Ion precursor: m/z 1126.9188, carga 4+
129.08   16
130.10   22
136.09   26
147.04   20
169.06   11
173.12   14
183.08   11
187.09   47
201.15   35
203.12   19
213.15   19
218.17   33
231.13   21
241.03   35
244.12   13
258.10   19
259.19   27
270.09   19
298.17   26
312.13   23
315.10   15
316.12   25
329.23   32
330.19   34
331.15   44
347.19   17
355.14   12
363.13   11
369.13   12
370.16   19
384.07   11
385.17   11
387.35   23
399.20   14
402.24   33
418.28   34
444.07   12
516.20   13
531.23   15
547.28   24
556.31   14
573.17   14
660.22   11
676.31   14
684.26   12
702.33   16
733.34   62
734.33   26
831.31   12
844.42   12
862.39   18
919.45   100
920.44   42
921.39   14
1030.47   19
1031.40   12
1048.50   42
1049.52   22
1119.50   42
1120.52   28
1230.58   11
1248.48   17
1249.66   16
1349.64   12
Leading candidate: not identified

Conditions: The sample originates from Mus musculus. Acquisition instrument: Orbitrap Fusion Lumos. Fragments were measured at unit resolution, so match them within 0.5 m/z.